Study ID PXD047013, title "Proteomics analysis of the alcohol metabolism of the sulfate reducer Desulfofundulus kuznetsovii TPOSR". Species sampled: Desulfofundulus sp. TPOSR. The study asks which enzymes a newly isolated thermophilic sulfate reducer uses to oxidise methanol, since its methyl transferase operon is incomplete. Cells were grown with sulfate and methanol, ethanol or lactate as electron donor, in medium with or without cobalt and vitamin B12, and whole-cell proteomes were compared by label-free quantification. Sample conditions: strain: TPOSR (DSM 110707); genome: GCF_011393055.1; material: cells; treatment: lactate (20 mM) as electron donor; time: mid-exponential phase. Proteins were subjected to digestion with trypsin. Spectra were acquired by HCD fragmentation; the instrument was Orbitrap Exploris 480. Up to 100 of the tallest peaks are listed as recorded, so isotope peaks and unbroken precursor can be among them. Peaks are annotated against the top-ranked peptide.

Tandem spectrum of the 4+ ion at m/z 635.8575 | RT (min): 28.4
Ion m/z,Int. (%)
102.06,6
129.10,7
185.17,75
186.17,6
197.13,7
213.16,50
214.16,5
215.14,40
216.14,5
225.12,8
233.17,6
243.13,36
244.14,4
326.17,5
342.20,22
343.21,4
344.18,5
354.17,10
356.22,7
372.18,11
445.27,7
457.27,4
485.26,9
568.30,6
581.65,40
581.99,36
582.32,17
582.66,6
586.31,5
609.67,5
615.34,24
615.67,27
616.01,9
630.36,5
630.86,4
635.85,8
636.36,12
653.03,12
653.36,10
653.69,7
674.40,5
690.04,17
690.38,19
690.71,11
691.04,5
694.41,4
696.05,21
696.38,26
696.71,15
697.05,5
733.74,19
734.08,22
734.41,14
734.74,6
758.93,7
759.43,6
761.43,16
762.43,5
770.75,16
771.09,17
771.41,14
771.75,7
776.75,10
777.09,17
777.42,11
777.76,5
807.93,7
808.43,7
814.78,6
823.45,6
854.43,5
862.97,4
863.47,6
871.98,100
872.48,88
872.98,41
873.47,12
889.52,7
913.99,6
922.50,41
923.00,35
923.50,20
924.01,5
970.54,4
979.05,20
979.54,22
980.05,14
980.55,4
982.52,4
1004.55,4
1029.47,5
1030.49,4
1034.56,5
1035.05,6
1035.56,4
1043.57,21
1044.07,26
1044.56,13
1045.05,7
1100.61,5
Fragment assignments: 102.06 imm(E), 129.10 y1-H2O+, 185.17 a2+, 186.17 a2+ 13C, 197.13 internal LT-H2O, 213.16 b2+, 214.16 b2+ 13C, 215.14 internal LT, 216.14 internal LT 13C, 225.12 internal LE-H2O, 243.13 internal LE, 244.14 internal LE 13C, 326.17 internal ELT-H2O, 342.20 b3+, 343.21 b3+ 13C, 344.18 internal ELT, 354.17 internal EIE-H2O, 356.22 internal LEI, 372.18 internal EIE, 445.27 y8++, 457.27 internal IELT, 485.26 internal LEIE, 581.65 y16+++, 581.99 y16+++ 13C, 582.32 y16+++ 13C2, 582.66 y16+++ 13C3, 615.34 y17+++, 615.67 y17+++ 13C, 616.01 y17+++ 13C2, 630.36 y12++, 630.86 y12++ 13C, 653.03 y18+++, 653.36 y18+++ 13C, 674.40 y6+, 694.41 y13++, 696.05 y19+++, 696.38 y19+++ 13C, 696.71 y19+++ 13C2, 697.05 y19+++ 13C3, 733.74 y20+++, 734.08 y20+++ 13C, 734.41 y20+++ 13C2, 734.74 y20+++ 13C3, 758.93 y14++, 759.43 y14++ 13C, 761.43 y7+, 762.43 y7+ 13C, 776.75 y21+++, 777.09 y21+++ 13C, 777.42 y21+++ 13C2, 777.76 y21+++ 13C3, 823.45 y15++, 862.97 y16-H2O++, 863.47 y16-NH3++, 871.98 y16++, 872.48 y16++ 13C, 872.98 y16++ 13C2, 873.47 y16++ 13C3, 889.52 y8+, 913.99 y17-NH3++, 922.50 y17++, 923.00 y17++ 13C, 923.50 y17++ 13C2, 924.01 y17++ 13C3, 970.54 y18-NH3++, 979.05 y18++, 979.54 y18++ 13C, 980.05 y18++ 13C2, 980.55 y18++ 13C3, 1004.55 y9+, 1034.56 y19-H2O++, 1043.57 y19++, 1044.07 y19++ 13C, 1044.56 y19++ 13C2, 1100.61 y10-NH3+
Shortlist: {"VLEIELTPEEKAALDKSANSVRK": "99%"}
Elemental formula: C110H190N30O38
Error: +6.0 ppm
Intensity explained: 86%
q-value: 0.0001
Protein: Malate dehydrogenase (mdh, A0A1M6BJ77)
Position in protein: 280-302
Neutral mass: 2539.401 Da
Order taken from the database: V1-L2, A12-L14, A18-K23